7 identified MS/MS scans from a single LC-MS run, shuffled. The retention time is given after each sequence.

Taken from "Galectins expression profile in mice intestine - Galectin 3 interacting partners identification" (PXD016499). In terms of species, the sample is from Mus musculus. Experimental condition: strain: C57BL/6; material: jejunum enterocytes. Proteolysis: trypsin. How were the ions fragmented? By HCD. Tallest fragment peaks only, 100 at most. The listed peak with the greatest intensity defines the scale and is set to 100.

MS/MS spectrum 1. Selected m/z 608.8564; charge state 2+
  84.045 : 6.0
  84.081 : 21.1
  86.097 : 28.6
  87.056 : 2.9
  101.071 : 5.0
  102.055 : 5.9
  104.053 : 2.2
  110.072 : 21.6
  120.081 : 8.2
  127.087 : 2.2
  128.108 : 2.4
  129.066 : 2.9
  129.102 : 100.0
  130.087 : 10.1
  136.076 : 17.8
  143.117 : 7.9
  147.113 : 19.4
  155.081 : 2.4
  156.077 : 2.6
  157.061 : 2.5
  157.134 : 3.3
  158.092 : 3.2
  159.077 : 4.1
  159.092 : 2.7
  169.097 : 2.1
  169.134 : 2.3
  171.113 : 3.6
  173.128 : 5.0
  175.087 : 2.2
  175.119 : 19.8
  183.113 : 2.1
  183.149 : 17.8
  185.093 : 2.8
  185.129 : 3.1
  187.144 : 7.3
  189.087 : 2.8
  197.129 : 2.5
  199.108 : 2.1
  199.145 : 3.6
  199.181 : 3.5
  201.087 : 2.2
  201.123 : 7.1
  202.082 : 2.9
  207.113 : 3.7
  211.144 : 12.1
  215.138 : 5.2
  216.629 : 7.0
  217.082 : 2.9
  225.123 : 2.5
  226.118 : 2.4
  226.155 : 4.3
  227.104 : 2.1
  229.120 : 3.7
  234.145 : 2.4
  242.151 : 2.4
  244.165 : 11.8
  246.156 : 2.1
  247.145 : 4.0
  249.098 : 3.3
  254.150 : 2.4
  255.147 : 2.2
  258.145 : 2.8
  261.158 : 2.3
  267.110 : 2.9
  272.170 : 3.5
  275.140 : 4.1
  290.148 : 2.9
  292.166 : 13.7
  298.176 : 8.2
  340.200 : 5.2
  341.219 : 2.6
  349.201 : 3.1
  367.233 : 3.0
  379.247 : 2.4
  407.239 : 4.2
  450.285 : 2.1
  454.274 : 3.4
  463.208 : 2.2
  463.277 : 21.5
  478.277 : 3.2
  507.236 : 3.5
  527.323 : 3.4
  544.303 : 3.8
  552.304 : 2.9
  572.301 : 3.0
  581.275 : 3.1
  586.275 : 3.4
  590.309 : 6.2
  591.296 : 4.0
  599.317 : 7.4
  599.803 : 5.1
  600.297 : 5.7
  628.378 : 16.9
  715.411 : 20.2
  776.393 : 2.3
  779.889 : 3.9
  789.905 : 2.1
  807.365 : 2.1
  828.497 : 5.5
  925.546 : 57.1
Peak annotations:
y9: 925.546
Imm-L/I: 86.097
y9++: 463.277
Imm-K-NH3: 84.081
y7: 715.411
y1: 175.119
Imm-Y: 136.076
y6: 628.378
b2: 292.166
internal PLS: 298.176
y8: 828.497
b2-NH3: 275.140
y9-H2O++: 454.274
y10++: 527.323
y1-NH3: 158.092
y7-H2O++: 349.201
internal SAV: 258.145
Candidates, best first:
* YKPLSPSAVVR - confident
Elution time: 36.4 minutes

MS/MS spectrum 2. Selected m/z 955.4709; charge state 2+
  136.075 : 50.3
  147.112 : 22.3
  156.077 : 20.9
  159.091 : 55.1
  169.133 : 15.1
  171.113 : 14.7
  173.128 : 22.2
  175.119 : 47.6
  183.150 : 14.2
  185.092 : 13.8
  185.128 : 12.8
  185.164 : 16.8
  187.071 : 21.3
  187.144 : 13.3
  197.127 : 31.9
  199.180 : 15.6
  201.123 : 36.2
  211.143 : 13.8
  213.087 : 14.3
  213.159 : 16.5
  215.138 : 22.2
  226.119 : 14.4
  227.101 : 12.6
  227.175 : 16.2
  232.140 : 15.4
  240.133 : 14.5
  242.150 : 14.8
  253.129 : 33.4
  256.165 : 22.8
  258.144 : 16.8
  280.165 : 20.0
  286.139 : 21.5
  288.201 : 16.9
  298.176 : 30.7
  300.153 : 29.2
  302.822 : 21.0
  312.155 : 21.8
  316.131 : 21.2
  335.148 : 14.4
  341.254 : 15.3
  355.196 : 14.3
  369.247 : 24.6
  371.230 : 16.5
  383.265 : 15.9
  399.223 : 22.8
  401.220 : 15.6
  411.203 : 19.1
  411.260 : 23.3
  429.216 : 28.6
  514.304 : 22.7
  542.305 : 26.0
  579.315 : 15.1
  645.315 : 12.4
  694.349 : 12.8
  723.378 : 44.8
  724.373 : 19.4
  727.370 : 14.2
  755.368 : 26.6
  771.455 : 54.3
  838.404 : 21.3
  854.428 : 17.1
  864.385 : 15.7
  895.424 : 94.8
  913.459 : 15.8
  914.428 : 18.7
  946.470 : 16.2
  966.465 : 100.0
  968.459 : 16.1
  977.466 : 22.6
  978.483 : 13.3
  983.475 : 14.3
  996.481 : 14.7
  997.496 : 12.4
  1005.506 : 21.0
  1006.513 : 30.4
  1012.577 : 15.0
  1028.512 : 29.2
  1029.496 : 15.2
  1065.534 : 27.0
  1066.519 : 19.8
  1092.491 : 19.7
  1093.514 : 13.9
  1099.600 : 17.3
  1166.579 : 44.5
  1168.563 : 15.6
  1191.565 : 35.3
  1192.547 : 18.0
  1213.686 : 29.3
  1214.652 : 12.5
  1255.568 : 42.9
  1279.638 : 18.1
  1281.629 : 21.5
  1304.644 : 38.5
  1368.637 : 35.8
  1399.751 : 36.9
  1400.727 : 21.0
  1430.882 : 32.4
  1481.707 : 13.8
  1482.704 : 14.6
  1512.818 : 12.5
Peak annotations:
Imm-Y: 136.075
y1: 175.119
y10: 1255.568
y11-CH4SO: 1304.644
y11: 1368.637
y10-CH4SO: 1191.565
b4: 429.216
b5: 542.305
a5: 514.304
y8: 977.466
b3: 316.131
y9: 1092.491
b4-H2O: 411.203
parent-H2O++: 946.470
y7: 864.385
a4: 401.220
y2: 232.140
y12 13C: 1482.704
y12: 1481.707
Candidates, best first:
* MPSLIIYDIM(ox)NELEGR - confident
Elution time: 99.0 minutes

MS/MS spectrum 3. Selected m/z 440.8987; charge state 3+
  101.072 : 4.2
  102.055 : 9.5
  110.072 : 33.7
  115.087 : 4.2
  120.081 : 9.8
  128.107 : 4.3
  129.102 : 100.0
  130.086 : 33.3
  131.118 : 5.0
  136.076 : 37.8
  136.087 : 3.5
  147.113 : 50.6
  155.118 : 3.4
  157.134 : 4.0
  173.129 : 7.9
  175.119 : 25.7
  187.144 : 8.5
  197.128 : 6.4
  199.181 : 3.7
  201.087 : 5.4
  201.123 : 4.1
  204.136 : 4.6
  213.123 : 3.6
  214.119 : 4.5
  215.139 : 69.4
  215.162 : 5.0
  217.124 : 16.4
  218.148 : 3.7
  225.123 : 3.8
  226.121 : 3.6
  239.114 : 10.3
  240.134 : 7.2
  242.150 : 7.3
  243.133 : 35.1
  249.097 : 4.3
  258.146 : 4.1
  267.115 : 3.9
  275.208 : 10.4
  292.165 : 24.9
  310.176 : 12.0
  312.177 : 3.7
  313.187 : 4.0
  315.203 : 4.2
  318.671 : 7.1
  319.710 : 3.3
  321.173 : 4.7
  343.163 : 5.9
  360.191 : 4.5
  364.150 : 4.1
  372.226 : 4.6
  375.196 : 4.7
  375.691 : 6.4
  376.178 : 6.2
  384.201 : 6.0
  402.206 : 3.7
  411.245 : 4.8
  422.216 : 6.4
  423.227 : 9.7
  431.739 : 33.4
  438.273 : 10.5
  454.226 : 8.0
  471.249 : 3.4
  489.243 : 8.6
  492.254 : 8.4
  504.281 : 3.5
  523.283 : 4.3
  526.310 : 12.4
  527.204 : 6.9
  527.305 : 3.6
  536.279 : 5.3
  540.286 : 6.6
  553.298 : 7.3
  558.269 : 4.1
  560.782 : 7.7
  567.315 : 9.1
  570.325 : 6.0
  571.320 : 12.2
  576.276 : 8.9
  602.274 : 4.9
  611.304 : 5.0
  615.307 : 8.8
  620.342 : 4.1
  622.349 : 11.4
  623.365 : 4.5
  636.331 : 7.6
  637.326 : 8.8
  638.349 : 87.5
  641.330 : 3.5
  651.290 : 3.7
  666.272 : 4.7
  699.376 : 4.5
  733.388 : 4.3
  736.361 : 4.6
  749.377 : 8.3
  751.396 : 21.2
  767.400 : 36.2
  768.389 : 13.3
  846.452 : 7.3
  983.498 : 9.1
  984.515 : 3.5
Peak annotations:
y1-H2O: 129.102
y1: 147.113
Imm-H: 110.072
y1-NH3: 130.086
y6: 571.320
Imm-F: 120.081
y9: 983.498
y9++: 492.254
a2: 173.129
y10++: 560.782
y8: 846.452
b6++: 375.691
y11++: 611.304
y4: 372.226
y7: 699.376
y3: 315.203
Imm-Q: 101.072
b2: 201.123
y2: 218.148
b7-H2O++: 402.206
Candidates, best first:
* VTHHFQAQGPAK - confident
Elution time: 19.1 minutes

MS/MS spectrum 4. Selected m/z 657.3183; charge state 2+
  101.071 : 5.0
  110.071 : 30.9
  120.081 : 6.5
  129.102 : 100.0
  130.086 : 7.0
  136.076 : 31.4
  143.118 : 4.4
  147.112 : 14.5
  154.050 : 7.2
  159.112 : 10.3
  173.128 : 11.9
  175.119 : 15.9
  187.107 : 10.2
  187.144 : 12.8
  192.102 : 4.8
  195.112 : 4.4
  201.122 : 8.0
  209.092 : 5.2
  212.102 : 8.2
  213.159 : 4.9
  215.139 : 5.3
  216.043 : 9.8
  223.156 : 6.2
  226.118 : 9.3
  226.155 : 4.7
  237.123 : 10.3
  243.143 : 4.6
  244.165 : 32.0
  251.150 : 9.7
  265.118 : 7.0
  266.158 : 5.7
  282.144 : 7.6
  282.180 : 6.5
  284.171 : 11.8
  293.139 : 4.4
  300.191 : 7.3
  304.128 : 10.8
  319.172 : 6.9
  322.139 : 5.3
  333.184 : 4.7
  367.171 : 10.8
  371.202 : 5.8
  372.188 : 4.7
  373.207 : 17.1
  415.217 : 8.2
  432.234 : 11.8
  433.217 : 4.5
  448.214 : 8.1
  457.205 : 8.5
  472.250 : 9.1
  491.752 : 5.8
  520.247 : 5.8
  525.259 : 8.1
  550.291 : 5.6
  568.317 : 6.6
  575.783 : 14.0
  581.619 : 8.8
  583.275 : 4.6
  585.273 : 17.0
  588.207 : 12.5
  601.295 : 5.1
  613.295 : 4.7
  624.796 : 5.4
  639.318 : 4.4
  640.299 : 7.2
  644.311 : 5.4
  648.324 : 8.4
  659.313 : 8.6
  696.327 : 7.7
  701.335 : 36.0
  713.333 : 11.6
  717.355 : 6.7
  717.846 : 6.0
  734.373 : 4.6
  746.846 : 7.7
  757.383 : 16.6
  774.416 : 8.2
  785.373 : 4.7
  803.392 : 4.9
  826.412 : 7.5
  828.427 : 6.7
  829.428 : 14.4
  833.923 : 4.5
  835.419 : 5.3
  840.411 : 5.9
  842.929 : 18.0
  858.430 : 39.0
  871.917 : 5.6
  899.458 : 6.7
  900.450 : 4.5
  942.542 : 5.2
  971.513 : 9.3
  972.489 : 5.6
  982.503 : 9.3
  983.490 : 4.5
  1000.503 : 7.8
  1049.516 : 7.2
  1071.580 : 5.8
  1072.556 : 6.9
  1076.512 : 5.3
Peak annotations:
y6: 701.335
Imm-Y: 136.076
y1: 175.119
y7: 829.428
y10++: 575.783
y3: 432.234
b3-H2O: 304.128
a2: 237.123
y7++: 415.217
y9++: 525.259
y9: 1049.516
b2: 265.118
y5: 644.311
b3: 322.139
b5: 613.295
Candidates, best first:
* YTGYKGPDAWR - confident
Likely interfering peptide: TQHLSVETSYLQHESGR, charge 3, m/z 657.99; its peaks: y3 319.172, b3 367.171, y4 448.214, y5 585.273, y6 713.333, y7 826.412, y9 1076.512
Elution time: 36.9 minutes

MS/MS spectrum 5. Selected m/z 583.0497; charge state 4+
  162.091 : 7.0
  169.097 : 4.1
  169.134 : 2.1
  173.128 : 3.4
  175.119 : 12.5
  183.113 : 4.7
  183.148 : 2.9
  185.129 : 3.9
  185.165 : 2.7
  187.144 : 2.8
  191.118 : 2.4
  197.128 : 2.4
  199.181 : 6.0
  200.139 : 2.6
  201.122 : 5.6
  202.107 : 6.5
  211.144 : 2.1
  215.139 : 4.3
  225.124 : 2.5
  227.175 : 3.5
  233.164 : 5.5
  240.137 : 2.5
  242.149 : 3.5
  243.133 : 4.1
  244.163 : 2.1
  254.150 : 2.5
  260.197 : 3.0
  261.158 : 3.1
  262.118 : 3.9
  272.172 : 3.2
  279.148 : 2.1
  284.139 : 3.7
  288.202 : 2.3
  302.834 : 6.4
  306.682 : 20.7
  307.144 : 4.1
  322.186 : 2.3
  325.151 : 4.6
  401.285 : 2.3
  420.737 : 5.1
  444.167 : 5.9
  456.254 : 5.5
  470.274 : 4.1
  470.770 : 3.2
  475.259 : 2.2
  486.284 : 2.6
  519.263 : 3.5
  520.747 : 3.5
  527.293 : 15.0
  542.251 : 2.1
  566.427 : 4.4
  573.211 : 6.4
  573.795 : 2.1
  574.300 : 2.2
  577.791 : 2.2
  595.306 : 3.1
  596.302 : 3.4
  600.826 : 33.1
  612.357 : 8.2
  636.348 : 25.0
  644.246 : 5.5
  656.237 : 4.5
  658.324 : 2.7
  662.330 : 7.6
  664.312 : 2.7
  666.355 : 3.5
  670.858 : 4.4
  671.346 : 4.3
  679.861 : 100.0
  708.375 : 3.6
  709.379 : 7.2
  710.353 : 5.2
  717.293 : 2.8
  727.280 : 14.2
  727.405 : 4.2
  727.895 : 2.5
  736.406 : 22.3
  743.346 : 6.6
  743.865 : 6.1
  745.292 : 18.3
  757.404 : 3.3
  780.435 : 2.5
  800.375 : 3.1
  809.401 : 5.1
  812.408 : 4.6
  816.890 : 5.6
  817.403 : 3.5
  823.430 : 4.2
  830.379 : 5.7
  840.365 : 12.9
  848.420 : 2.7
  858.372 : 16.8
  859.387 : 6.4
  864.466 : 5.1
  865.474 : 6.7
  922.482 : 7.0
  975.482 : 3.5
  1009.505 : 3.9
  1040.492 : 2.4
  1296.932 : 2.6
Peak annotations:
y12++: 679.861
y10++: 600.826
y11++: 636.348
y13++: 736.406
y5++: 306.682
b6: 745.292
b7: 858.372
y9++: 527.293
b6-H2O: 727.280
b7-H2O: 840.365
y1: 175.119
y5: 612.357
y6-H2O: 709.379
internal PWC(cam)E: 573.211
internal II-CO: 199.181
internal PWC(cam): 444.167
internal IS: 201.122
b5: 644.246
y4: 456.254
y6-NH3: 710.353
y7++: 420.737
internal IS-H2O: 183.113
y12-H2O++: 670.858
internal TI: 215.139
y12-NH3++: 671.346
y7-NH3: 823.430
y13-H2O++: 727.405
b2: 169.097
y8++: 470.274
y6+++: 243.133
internal FN: 262.118
internal PW: 284.139
internal II: 227.175
internal IS-CO: 173.128
y2: 272.172
internal TI-CO: 187.144
y13-NH3++: 727.895
b9-H2O: 1040.492
internal TI-H2O: 197.128
Candidates, best first:
* APWC(cam)ETIISAFNVLDRPSPR - confident
Elution time: 91.0 minutes

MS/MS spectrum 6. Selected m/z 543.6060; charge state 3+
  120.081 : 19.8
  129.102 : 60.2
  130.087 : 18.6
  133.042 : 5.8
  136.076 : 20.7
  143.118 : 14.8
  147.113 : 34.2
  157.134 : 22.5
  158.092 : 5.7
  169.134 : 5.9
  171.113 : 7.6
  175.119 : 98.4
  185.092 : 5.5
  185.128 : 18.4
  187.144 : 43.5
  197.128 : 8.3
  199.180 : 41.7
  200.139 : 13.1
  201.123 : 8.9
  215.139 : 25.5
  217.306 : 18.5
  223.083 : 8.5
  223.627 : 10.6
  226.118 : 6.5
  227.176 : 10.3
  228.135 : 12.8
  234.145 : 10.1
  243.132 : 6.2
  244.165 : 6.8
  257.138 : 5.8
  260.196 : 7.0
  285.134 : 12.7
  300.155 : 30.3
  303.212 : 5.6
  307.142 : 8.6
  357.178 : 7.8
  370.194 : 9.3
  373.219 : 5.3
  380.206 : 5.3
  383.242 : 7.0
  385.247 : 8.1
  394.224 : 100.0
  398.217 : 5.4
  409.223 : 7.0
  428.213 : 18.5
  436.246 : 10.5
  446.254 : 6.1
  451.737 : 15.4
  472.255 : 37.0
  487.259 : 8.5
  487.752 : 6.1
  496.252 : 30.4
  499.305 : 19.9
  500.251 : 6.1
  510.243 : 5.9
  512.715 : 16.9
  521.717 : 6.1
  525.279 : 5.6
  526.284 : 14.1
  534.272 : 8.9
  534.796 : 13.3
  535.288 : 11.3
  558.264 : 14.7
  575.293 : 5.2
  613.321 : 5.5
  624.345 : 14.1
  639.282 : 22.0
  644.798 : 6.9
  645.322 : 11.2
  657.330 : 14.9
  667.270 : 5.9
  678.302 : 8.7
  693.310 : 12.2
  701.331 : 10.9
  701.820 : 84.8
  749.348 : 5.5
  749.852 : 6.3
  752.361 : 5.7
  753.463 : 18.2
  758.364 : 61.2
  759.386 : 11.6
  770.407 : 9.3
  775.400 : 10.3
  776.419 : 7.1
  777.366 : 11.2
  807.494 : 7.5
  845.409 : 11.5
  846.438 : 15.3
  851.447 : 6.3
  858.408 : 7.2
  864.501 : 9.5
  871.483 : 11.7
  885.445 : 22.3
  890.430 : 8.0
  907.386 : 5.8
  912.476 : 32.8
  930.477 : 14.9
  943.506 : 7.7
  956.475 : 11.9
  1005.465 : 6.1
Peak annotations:
y1: 175.119
y11++: 701.820
y12++: 758.364
a2: 199.180
y4: 496.252
Imm-Y: 136.076
Imm-F: 120.081
y5: 624.345
y11-NH3++: 693.310
b2: 227.176
y6++: 370.194
b4-NH3: 487.259
b7: 890.430
y3: 409.223
y10++: 644.798
y12-NH3++: 749.852
b8: 1005.465
y1-NH3: 158.092
Candidates, best first:
* IINYRDDDKSFSR - confident
Elution time: 31.3 minutes

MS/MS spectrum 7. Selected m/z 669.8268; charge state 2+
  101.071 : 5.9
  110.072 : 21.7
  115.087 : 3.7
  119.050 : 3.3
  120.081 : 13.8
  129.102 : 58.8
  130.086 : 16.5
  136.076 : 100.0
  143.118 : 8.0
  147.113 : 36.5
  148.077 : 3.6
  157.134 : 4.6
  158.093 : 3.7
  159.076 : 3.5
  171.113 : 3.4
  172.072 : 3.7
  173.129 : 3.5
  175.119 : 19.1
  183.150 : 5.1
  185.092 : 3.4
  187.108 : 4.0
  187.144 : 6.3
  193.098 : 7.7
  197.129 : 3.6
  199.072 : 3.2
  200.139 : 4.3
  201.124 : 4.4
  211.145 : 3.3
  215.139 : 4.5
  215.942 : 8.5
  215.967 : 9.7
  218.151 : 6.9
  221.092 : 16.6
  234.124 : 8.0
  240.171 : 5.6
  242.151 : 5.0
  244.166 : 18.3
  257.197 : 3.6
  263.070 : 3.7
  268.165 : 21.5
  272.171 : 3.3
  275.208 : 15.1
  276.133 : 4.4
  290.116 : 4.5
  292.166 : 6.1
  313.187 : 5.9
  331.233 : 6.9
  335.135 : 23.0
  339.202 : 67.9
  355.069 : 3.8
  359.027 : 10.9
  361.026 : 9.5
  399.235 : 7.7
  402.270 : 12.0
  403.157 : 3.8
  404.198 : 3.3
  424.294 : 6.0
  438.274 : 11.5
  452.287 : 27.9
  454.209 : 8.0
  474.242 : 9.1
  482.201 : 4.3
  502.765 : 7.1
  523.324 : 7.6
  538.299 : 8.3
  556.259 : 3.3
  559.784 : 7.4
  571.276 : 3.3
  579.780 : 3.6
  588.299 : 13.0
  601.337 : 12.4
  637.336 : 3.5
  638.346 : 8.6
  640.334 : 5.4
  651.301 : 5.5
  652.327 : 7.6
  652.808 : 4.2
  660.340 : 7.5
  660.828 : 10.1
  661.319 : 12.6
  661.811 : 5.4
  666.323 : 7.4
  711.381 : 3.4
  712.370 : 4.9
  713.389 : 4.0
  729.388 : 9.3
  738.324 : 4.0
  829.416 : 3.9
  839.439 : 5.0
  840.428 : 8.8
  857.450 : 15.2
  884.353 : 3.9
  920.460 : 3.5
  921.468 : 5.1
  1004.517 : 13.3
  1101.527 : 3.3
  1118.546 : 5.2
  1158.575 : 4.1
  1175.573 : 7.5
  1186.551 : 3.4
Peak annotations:
Imm-Y: 136.076
y1-H2O: 129.102
y1: 147.113
b3: 335.135
b2: 221.092
y1-NH3: 130.086
y6: 857.450
y2: 275.208
Imm-F: 120.081
y7: 1004.517
y9++: 588.299
parent-NH3++: 661.319
y4: 601.337
y3: 438.274
parent-H2O++: 660.828
y5: 729.388
y6-NH3: 840.428
a4: 454.209
a2: 193.098
y9: 1175.573
y8++: 559.784
y7++: 502.765
Imm-Q: 101.071
y8: 1118.546
y5-NH3: 712.370
b4: 482.201
y9-NH3: 1158.575
b6: 738.324
b7-NH3: 884.353
y9-NH3++: 579.780
y2-H2O: 257.197
y8-NH3: 1101.527
Candidates, best first:
* YGNFQQYYKK - confident
Elution time: 34.8 minutes